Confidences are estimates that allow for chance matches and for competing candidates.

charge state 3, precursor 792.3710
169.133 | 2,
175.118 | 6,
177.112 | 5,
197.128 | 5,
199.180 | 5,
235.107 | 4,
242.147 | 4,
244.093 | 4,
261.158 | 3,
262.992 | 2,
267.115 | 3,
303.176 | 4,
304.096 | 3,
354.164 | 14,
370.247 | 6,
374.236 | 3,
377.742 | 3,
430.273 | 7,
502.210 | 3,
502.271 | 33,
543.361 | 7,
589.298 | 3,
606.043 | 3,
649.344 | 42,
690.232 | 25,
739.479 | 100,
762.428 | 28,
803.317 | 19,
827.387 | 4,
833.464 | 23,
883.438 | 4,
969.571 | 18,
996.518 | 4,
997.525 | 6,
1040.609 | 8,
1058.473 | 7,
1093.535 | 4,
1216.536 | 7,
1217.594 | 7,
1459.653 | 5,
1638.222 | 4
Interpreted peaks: y1 (175.118) | internal-YA (235.107) | internal-NE (244.093) | internal-IF (261.158) | y3 (303.176) | b2 (304.096) | y6 (502.271) | y7 (649.344) | b5 (690.232) | y8 (762.428) | b6 (803.317) | y9 (833.464) | y10 (996.518) | b10 (1216.536)
Best hit: (cam)-MDEQELINEGYYAIFGAAGAR, more likely than not
Observed mass: 2374.091 Da

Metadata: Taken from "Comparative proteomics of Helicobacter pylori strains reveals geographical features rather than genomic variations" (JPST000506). Conditions of this sample: organism: Helicobacter pylori. Proteins were proteolysed with trypsin.